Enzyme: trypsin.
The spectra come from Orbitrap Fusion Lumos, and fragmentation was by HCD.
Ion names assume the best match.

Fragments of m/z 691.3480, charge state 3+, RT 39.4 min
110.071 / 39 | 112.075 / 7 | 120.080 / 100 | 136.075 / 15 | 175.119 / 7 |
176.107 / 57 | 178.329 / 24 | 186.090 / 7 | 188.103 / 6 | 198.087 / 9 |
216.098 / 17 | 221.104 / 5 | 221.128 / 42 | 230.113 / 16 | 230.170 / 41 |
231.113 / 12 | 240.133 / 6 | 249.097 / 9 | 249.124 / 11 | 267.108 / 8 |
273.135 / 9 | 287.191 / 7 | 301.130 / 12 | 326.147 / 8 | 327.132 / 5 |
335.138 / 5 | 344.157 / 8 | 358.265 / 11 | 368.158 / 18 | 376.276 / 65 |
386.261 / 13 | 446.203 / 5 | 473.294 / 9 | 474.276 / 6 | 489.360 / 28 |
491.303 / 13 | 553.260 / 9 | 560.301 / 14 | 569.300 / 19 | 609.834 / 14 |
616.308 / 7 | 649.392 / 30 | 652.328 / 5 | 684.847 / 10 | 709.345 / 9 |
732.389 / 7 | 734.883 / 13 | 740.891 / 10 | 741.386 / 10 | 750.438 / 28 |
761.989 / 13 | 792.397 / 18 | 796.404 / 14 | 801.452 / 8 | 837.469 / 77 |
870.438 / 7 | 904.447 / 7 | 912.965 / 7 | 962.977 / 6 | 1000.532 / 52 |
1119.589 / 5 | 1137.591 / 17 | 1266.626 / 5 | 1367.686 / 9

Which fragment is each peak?
- Imm-F, 120.080
- y5, 837.469
- y1, 376.276
- y6, 1000.532
- a2, 221.128
- tag ion, 230.170
- Imm-H, 110.071
- y3, 649.392
- y2, 489.360
- y4, 750.438
- y7^2, 569.300
- TEH internal, 368.158
- TN internal, 216.098
- y7, 1137.591
- TQ internal, 230.113
- Imm-Y, 136.075
- y7-H2O^2, 560.301
- y11-NH3^2, 796.404
- HY internal, 301.130
- b2-H2O, 231.113
- y1-H2O, 358.265
- b2, 249.124
- y10^2+i, 741.386
- y10^2, 740.891
- EH-H2O internal, 249.097
- y9, 1367.686
- HY-CO internal, 273.135
- TN-H2O internal, 198.087
- EH internal, 267.108
- NTQ internal, 344.157
- NTQ-H2O internal, 326.147
- y14^2, 962.977
- TN-CO internal, 188.103
- y8, 1266.626
- y7-H2O, 1119.589
- b4-H2O, 446.203

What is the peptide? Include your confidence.
FTNTQITEHYSTC(cam)IK(tmt) - confident

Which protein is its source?
Condensin complex subunit 2 (NCAPH, Q15003), residues 102 to 116.